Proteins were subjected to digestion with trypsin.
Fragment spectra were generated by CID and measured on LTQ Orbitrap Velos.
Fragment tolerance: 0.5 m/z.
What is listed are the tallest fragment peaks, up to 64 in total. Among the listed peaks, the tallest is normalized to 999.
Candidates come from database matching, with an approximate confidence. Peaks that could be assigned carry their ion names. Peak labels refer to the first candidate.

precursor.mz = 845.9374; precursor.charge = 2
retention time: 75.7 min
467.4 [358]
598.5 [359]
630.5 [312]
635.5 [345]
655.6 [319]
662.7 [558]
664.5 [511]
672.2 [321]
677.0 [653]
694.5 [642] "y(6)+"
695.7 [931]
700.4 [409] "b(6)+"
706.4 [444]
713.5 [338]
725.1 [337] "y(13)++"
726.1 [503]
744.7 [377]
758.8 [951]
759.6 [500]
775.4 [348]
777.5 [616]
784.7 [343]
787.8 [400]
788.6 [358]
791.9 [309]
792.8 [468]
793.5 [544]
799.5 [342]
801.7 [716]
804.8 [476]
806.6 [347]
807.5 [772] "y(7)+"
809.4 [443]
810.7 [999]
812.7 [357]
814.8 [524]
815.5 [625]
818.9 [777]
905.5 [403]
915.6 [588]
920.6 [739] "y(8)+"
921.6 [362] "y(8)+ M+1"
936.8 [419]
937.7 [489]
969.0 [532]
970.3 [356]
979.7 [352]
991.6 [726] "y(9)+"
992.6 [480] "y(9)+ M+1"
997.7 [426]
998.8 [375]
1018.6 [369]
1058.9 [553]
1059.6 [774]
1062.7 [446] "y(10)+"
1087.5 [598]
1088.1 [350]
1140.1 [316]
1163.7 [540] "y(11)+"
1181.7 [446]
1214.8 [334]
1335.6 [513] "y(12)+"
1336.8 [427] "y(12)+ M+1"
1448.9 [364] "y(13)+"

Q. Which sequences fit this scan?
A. NQID[Carbamidomethyl]TAALIEM[Oxidation]LTGK
How sure: 0.90